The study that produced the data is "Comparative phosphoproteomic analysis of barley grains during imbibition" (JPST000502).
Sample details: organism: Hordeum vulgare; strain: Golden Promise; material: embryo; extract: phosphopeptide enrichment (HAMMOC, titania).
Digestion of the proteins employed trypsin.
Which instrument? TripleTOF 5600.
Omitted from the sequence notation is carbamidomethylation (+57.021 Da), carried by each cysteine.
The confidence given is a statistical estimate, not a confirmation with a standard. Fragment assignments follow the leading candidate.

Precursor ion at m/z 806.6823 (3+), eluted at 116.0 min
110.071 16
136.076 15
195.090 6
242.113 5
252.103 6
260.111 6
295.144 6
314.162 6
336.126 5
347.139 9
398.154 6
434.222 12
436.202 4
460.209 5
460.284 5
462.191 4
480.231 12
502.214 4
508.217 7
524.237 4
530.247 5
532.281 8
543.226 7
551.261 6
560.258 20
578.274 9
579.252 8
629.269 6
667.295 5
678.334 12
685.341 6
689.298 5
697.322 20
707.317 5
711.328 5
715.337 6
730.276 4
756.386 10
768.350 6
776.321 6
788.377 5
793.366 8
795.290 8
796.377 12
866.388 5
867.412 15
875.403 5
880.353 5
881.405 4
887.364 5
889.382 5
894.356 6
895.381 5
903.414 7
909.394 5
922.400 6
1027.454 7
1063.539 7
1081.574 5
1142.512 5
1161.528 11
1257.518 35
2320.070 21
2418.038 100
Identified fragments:
ion	m/z
parent	2418.038
b12	1257.518
y6-H3PO4	560.258
y7-H3PO4	697.322
imm H	110.071
y9-H3PO4	867.412
imm Y	136.076
b7	678.334
y4	434.222
y8-H3PO4	796.377
a5	480.231
y11	1161.528
y7	795.290
b8	793.366
y11-H3PO4²⁺	532.281
b5	508.217
y11-H3PO4	1063.539
b10²⁺	543.226
y7²⁺	398.154
y8	894.356
int(GH)	195.090
b12²⁺	629.269
b8-NH3	776.321
b9	922.400
y13²⁺	667.295
Peptide: GQQGHAVDEYGDPVAVHGS(ph)MGAR [confident]
PTMs: phosphorylation on S19
Error: +1.3 ppm
Matched intensity: 61%
Backbone bonds with an ion: 9 of 22
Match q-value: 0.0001
Neutral mass: 2417.025 Da